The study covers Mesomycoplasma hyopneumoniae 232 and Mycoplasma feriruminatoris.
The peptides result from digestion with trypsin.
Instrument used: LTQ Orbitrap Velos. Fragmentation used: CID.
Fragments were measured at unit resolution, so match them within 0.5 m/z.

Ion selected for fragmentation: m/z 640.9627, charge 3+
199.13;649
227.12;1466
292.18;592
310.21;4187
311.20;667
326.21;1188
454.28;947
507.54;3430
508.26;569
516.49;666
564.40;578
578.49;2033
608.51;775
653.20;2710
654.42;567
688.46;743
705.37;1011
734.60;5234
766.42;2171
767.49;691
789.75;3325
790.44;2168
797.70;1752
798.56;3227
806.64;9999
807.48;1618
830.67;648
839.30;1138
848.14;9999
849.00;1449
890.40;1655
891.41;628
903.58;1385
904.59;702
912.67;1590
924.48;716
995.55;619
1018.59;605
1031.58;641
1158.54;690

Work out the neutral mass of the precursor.
1919.866 Da, i.e. (m/z − 1.00728) × 3.

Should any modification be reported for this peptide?
No.

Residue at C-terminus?
That is lysine (K).

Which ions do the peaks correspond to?
199.13,a2
227.12,b2
292.18,y2-H2O
310.21,y2
326.21,b3
454.28,b4
516.49,y8(2+)
578.49,b10(2+)
653.20,y5 or y11(2+)
688.46,b6
734.60,y12(2+)
766.42,y6
767.49,y6 13C
798.56,y13(2+)
806.64,b14(2+)
848.14,y14(2+)
890.40,b8
891.41,b8 13C
903.58,y7 or y15-H2O(2+)
912.67,y15(2+)
1018.59,b9
1031.58,y8

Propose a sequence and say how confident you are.
PEVQYASDQHINNDYK
Certainty: 99%

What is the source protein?
Uncharacterized protein (mhp537, Q600B9, Mesomycoplasma hyopneumoniae), residues 154 to 169.

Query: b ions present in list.
b2, b3, b4, b6, b8, b9, b10 and b14.

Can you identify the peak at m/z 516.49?
The peak at m/z 516.49 belongs to y8(2+), i.e. the last 8 residues (QHINNDYK), charge 2+.